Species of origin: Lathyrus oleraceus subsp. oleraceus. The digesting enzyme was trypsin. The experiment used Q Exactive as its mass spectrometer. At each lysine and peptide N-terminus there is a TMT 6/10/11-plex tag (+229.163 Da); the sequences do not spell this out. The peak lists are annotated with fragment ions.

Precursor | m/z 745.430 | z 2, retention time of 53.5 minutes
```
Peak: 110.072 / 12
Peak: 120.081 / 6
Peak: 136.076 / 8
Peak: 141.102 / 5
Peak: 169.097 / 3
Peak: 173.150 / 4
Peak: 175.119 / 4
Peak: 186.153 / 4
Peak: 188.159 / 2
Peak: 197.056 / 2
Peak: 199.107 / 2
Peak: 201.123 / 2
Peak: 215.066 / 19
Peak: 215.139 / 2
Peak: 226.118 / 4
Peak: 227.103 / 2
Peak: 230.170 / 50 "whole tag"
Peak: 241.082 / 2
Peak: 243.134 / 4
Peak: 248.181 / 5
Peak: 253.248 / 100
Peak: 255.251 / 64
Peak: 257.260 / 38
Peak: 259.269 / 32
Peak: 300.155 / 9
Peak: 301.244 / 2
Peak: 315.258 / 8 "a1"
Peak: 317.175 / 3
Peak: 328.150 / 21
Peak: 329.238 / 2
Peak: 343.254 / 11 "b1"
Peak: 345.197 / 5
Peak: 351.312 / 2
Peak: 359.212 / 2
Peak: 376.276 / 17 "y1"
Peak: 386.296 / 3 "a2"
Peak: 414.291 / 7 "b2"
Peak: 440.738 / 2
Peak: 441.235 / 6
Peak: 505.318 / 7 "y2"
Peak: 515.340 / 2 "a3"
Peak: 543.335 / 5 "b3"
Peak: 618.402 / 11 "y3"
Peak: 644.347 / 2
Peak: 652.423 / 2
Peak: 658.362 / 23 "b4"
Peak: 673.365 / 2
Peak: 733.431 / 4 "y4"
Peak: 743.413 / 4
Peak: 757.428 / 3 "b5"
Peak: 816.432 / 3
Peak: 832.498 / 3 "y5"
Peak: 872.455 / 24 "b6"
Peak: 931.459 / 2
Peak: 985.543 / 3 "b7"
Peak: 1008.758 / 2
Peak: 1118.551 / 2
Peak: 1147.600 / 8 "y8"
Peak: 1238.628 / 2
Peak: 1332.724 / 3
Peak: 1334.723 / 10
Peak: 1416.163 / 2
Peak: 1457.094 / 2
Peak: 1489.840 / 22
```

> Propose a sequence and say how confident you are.
* LAEDVDLEK | 0.99

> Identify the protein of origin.
AAA ATPase cdc48 (KIW84_031612, A0A9D4XVS1, Pisum sativum), residues 394 to 402.